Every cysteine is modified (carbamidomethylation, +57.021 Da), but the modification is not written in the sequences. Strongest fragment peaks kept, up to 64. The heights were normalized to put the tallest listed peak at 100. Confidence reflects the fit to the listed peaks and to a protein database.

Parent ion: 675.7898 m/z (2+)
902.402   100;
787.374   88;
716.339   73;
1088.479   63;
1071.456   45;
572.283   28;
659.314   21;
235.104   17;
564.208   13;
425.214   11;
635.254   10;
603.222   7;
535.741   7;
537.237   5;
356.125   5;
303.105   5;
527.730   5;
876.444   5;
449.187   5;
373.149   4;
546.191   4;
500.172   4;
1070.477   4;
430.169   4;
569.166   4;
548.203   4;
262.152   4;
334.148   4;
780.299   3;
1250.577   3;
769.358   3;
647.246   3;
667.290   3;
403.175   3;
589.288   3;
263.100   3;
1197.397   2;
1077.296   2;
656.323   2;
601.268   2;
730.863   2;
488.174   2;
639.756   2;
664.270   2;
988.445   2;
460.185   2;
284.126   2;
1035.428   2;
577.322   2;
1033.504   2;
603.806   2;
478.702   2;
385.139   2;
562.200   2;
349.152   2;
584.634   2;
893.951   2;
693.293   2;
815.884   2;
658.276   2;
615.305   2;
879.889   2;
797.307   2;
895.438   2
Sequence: DFWDAGSFYSR
Confidence: 99%
Precursor mass error: -1.9 ppm | Cleavages seen: 8 of 10 | Source protein: Hydrogenase (BKM63_22910, A0A1J7C1V8) | Position in protein: 305-315 | Protein's organism: Flavobacterium johnsoniae | Order not shown by the fragments: D1-F2, S10-R11
Labelled peaks: 235.104: a2 | 262.152: y2 | 263.100: b2 | 373.149: WDA internal | 425.214: y3 | 430.169: WDAG internal | 449.187: b3 | 535.741: y9-H2O²⁺ | 546.191: b4-H2O | 564.208: b4 | 572.283: y4 | 635.254: b5 | 659.314: y5 | 716.339: y6 | 769.358: y7-H2O | 787.374: y7 | 902.402: y8 | 1070.477: y9-H2O | 1071.456: y9-NH3 | 1088.479: y9

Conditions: Sampled organism(s): Flavobacterium johnsoniae. Enzyme: trypsin. Spectra were acquired on timsTOF Pro.